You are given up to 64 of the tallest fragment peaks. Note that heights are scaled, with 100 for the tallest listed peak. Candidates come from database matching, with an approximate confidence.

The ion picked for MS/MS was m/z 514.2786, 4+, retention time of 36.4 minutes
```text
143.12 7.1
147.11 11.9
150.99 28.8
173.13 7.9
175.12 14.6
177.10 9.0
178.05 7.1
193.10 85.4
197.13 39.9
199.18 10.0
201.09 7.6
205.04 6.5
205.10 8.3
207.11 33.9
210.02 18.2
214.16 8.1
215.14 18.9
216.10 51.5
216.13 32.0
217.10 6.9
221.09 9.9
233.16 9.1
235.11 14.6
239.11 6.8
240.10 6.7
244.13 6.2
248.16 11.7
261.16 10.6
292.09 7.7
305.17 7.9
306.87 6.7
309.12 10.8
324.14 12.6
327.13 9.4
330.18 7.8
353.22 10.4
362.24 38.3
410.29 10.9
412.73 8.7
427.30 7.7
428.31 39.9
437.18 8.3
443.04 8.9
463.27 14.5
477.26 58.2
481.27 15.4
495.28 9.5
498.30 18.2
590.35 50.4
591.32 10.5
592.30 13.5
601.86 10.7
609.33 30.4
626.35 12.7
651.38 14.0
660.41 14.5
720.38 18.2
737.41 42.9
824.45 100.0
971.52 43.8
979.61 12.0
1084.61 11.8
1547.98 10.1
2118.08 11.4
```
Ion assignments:
147.11: y1 +K
362.24: y3 +SK
477.26: y4 +D
590.35: y5 +L
737.41: y6 +F
824.45: y7 +S
412.73: y7^2
971.52: y8 +F
1084.61: y9 +I
720.38: y6-NH3
353.22: b3-H2O
481.27: b4-H2O
609.33: b5-H2O
305.17: b5-H2O^2
215.14: a2
498.30: internal-LKQQ
Suggested sequence: ELKQQQSQIFSFLDSKK
Posterior probability: 99%
Modifications: none
Calculated mass: 2053.0844 Da
Bonds covered: 8 of 16
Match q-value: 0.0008
From protein: SH3 domain-binding glutamic acid-rich-like protein 3 (SH3L3, B5X6G0)
Location: 15-31
Stretches of unproven order: E1-Q8, S15-K16

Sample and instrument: The origin of the sample is Salmo salar. Sample conditions: material: skin mucus; time: 7 weeks of feeding. The protein sample was treated with trypsin for digestion. Fragment spectra were generated by HCD and measured on Q Exactive.